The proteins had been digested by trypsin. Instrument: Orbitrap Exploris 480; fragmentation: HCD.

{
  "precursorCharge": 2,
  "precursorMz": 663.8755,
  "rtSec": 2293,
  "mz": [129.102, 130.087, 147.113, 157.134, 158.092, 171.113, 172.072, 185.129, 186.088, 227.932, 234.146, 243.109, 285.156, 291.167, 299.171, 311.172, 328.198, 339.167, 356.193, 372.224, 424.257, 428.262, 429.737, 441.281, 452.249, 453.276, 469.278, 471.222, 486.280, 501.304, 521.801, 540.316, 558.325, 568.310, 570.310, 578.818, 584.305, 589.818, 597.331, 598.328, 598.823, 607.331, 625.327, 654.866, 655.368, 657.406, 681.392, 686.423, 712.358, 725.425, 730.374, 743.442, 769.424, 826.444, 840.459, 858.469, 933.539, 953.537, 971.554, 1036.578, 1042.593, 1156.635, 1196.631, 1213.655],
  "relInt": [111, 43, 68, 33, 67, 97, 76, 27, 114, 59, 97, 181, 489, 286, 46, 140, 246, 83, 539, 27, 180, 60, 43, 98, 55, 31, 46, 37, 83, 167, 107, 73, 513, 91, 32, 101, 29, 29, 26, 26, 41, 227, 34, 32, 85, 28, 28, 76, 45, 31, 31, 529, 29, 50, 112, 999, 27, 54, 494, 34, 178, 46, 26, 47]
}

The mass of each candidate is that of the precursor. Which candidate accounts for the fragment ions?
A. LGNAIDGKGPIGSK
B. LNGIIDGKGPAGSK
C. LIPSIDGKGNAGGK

Answer: A, LGNAIDGKGPIGSK. Number of matched b and y ions: 26 for A, 9 for B and 3 for C.

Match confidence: almost certain, 99%
Peak labels: y1 +K (147.113); y2 +S (234.146); y3 +G (291.167); y5 +PI (501.304); y6 +G (558.325); y7 +K (686.423); y8 +G (743.442); y8^2 (372.224); y9 +D (858.469); y9^2 (429.737); y10 +I (971.554); y10^2 (486.280); y11 +A (1042.593); y11^2 (521.801); y12 +N (1156.635); y12^2 (578.818); y13 +G (1213.655); y13^2 (607.331); b2 +LG (171.113); b3 +N (285.156); b4 +A (356.193); b5 +I (469.278); b6 +D (584.305); b8 +GK (769.424); b9 +G (826.444); b11 +PI (1036.578); y1-H2O (129.102); y1-NH3 (130.087); y6-H2O (540.316); y8-H2O (725.425); y9-H2O (840.459); y10-H2O (953.537); y12-NH3^2 (570.310); y13-NH3 (1196.631); y13-H2O^2 (598.328); y13-NH3^2 (598.823); b4-NH3 (339.167); b5-NH3 (452.249); a4 (328.198); a5 (441.281); p-H2O^2 (654.866); AI-CO internal (157.134); NA-CO internal (158.092); GN internal (172.072); AI internal (185.129); NA internal (186.088); GNA internal (243.109); NAI internal (299.171)